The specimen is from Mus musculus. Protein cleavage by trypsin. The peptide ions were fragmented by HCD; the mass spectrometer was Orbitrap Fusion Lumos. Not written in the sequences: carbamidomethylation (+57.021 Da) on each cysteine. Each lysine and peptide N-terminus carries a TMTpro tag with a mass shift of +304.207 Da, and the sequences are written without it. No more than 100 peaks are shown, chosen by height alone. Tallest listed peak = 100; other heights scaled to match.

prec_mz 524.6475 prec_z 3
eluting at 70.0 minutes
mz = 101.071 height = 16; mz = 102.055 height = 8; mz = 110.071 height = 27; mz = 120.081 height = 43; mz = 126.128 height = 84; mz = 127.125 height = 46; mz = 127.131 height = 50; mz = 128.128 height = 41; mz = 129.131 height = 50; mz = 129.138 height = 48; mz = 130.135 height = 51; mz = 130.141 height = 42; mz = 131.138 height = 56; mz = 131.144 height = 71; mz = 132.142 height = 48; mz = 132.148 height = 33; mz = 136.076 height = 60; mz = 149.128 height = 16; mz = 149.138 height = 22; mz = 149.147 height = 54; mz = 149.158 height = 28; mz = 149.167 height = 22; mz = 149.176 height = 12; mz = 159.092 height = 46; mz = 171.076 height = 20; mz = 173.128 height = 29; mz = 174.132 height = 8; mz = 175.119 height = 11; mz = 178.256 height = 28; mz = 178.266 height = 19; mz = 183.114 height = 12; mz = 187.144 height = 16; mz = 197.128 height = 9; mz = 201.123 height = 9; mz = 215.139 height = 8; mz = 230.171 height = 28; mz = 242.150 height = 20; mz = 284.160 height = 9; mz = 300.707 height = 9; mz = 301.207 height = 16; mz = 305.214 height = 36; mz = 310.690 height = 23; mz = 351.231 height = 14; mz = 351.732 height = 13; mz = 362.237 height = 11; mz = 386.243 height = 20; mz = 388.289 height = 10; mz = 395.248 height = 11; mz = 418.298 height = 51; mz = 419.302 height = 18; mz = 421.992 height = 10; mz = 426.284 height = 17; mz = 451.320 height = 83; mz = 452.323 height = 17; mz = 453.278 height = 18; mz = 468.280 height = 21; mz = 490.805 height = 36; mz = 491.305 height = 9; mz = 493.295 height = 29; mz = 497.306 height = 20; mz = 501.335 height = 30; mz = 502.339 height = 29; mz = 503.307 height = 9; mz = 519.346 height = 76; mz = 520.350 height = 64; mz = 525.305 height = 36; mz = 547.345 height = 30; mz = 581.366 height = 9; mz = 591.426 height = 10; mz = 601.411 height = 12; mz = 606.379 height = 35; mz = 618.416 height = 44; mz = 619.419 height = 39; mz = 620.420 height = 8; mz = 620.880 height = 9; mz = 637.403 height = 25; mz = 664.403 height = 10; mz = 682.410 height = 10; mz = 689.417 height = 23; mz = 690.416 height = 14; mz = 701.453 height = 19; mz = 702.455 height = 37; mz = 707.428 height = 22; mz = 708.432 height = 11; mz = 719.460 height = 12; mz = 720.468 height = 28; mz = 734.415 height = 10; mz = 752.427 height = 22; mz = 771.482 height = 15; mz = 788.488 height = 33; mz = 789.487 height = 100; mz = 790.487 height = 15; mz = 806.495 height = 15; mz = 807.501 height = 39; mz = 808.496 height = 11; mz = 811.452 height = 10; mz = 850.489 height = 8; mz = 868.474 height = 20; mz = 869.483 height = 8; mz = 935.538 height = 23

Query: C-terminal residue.
K (lysine).

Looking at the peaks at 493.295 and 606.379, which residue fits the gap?
Between the peaks lies a gap of 113.084, matching leucine or isoleucine (L/I), for which the residue mass is 113.084.

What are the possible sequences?
1. STITLDWK | high

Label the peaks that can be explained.
tag reporter 126.13
tag reporter 127.13
tag reporter 127.13
tag reporter 128.13
tag reporter 129.13
tag reporter 129.14
tag reporter 130.14
tag reporter 130.14
tag reporter 131.14
tag reporter 131.14
tag reporter 132.14
tag reporter 132.15
imm(W) 159.09
whole tag 305.21
y2-NH3²⁺ 310.69
y1 451.32
y1 iso1 452.32
b2 493.30
b3 606.38
y2 637.40
b4-H2O 689.42
b4-H2O iso1 690.42
b4 707.43
b4 iso1 708.43
y3-H2O 734.42
y3 752.43
b6 935.54

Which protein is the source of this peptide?
Titin (Ttn, A2ASS6), residues 17098 to 17105.